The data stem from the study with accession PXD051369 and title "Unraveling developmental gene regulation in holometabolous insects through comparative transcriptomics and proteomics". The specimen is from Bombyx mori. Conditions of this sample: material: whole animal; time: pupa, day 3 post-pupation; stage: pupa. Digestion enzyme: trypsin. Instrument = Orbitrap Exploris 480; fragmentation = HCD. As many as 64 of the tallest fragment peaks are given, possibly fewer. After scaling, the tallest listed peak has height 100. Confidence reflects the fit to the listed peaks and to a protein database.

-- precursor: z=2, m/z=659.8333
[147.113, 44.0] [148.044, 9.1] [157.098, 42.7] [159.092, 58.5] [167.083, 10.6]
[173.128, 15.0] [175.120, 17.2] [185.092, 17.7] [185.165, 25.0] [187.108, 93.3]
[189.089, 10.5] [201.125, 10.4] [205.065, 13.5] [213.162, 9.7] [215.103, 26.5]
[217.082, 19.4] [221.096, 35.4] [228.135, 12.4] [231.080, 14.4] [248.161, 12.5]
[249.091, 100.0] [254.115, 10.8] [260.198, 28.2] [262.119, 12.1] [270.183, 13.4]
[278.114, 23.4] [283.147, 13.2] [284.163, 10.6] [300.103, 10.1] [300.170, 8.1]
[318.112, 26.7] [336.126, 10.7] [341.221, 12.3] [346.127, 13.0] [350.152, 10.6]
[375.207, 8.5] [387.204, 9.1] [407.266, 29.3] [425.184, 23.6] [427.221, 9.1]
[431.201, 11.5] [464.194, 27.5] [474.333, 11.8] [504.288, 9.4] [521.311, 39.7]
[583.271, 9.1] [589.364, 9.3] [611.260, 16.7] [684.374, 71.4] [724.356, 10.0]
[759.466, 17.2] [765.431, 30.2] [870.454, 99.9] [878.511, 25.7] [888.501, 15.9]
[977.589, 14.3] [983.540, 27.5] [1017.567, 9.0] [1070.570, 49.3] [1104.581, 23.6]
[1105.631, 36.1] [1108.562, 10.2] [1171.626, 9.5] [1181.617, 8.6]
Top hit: M(ox)TSIWYNFLK (fairly high, 90%)
Mods: oxidation on M1; Elemental formula: C63H91N13O16S; Share of listed intensity explained: 58%; Cleavages seen: 9 of 9; Residues the ladder does not order: none
Explained peaks: 147.11 -> y1; 159.09 -> W immonium; 173.13 -> internal SI-CO; 185.09 -> b2-CH4SO; 189.09 -> internal TS; 201.13 -> internal SI; 221.10 -> a2; 231.08 -> b2-H2O; 249.09 -> b2; 260.20 -> y2; 262.12 -> internal NF; 278.11 -> internal YN; 300.17 -> internal IW; 318.11 -> b3-H2O; 336.13 -> b3; 350.15 -> internal WY; 387.20 -> internal SIW; 407.27 -> y3; 425.18 -> internal YNF; 427.22 -> y6-NH3(2+); 431.20 -> b4-H2O; 464.19 -> internal WYN; 504.29 -> y4-NH3; 521.31 -> y4; 611.26 -> internal WYNF; 684.37 -> y5; 870.45 -> y6; 983.54 -> y7; 1070.57 -> y8; 1171.63 -> y9